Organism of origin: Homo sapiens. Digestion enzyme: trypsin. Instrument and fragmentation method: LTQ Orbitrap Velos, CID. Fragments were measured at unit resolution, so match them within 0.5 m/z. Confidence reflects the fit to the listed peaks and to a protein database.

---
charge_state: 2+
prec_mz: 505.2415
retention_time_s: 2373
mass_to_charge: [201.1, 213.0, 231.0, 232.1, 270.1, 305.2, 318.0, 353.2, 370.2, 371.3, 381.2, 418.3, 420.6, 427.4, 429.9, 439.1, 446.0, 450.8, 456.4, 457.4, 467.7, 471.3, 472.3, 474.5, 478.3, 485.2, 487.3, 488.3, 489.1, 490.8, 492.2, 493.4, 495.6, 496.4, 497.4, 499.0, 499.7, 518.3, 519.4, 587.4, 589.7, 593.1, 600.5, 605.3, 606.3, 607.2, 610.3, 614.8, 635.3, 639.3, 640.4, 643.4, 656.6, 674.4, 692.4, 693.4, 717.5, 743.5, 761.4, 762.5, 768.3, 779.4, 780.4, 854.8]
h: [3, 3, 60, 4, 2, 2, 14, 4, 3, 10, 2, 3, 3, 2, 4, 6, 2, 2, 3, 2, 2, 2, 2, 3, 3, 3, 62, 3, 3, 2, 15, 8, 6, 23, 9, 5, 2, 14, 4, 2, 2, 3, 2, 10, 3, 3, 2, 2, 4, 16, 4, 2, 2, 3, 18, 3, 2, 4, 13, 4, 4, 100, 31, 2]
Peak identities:
- 231.0: y2 +PD
- 318.0: y3 +S
- 492.2: y5 +SS
- 639.3: y6 +F
- 768.3: y7 +E
- 371.3: b3 +KLE
- 518.3: b4 +F
- 605.3: b5 +S
- 692.4: b6 +S
- 779.4: b7 +S
- 353.2: b3-H2O
- 674.4: b6-H2O
- 761.4: b7-H2O
- 496.4: prec-H2O^2
- 519.4: b4 isotope
- 606.3: b5 isotope
- 640.4: y6 isotope
- 693.4: b6 isotope
- 762.5: b7-H2O isotope
- 780.4: b7 isotope
Putative peptide: KLEFSSSPD [near certain]
Chemical formula: C44H68N10O17; Theoretical neutral mass: 1008.4764 Da; Error: -7.9 ppm; Share of listed intensity explained: 65%; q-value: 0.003; Protein match: RecQ-like DNA helicase BLM (BLM, P54132); Protein's organism: Homo sapiens; Order taken from the database: K1-L2, P8-D9